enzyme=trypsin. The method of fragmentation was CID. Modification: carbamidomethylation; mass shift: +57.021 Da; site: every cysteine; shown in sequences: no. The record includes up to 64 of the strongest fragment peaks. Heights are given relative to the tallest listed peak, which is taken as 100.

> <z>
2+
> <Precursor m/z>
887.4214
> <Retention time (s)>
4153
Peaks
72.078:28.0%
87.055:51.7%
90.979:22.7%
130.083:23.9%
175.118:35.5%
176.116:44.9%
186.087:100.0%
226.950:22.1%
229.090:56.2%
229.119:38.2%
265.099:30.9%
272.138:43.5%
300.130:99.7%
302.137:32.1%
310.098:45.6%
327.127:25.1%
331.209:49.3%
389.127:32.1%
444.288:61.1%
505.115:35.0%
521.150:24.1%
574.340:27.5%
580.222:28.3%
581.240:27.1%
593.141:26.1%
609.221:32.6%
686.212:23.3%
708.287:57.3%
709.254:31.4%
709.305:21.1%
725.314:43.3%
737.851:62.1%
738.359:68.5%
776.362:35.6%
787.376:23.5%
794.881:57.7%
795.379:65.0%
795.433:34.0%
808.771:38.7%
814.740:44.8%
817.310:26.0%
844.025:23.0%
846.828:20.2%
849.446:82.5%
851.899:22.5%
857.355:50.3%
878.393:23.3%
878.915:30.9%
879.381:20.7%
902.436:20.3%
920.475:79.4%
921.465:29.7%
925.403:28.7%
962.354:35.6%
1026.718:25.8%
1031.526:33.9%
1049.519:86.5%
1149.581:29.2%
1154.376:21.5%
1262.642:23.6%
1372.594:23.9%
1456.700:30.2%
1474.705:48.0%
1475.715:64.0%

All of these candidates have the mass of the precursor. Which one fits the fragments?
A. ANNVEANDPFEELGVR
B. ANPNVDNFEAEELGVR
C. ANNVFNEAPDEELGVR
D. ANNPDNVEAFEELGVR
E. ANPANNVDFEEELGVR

It is D, ANNPDNVEAFEELGVR. Compare the matched b and y ions: 11 for A, 8 for B, 9 for C, 15 for D and 6 for E.

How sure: near certain
Assigned peaks:
72.078 → Imm-V
87.055 → Imm-N
175.118 → y1
186.087 → b2
229.090 → int. NN
229.119 → int. VE
272.138 → a3
300.130 → b3
327.127 → int. NPD
331.209 → y3
444.288 → y4
609.221 → b6-NH3
708.287 → b7-NH3
725.314 → b7
737.851 → y13(2+)
738.359 → y13(2+)+i
794.881 → y14(2+)
795.379 → y14(2+)+i
849.446 → y7
851.899 → y15(2+)
878.915 → prec-NH3(2+)
920.475 → y8
925.403 → b9
1031.526 → y9-H2O
1049.519 → y9
1262.642 → y11
1456.700 → y13-H2O
1474.705 → y13
1475.715 → y13+i